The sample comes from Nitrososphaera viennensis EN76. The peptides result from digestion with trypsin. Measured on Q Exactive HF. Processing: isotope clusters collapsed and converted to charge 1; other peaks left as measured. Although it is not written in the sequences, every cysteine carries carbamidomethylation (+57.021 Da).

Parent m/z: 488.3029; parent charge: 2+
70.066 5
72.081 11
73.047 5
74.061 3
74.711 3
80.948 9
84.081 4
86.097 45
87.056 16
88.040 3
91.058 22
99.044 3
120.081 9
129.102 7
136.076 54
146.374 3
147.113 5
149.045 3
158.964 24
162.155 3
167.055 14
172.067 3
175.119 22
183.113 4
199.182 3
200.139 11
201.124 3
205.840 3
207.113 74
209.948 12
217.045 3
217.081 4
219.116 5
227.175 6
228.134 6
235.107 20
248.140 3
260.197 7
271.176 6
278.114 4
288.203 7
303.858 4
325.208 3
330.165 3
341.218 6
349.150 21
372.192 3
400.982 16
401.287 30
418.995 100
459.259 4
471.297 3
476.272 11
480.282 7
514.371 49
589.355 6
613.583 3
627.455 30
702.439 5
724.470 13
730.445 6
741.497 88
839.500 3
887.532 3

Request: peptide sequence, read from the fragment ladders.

The uncharged mass of the precursor at m/z 488.3029 (2+) is 974.591 Da.

We read the y series from the C-terminus, starting from water plus a proton (19.018):
y1 175.119: +156.101 = R
y2 288.203: +113.084 = L/I
y3 401.287: +113.084 = L/I
y4 514.371: +113.084 = L/I
y5 627.455: +113.084 = L/I
y6 741.497: +114.042 = N
From the last y ion up to MH+: 234.10 = a mass that would fit A + Y, or F + S, or H + P

b series from the N-terminal end, starting value H+ (1.007):
b2 235.107: +234.100 = a mass that would fit A + Y, or F + S, or H + P
b3 349.150: +114.043 = N

From these steps alone: [234.100 Da]NLLLLR. I and L are not distinguished.

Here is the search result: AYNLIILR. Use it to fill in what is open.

Gap 234.100 -> AY (234.100)
Whole peptide: calculated 974.591 Da, measured 974.591.

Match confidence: 0.99
Interpreted peaks: imm L/I at 86.097, imm N at 87.056, imm Y at 136.076, y(1) at 175.119, int. LI-CO at 199.182, int. NL-CO at 200.139, a(2) at 207.113, int. LI at 227.175, int. NL at 228.134, b(2) at 235.107, y(2)-NH3 at 271.176, int. YN at 278.114, y(2) at 288.203, int. NLI at 341.218, b(3) at 349.150, y(3) at 401.287, y(4) at 514.371, y(5) at 627.455, y(6)-NH3 at 724.470, y(6) at 741.497, y(7)-NH3 at 887.532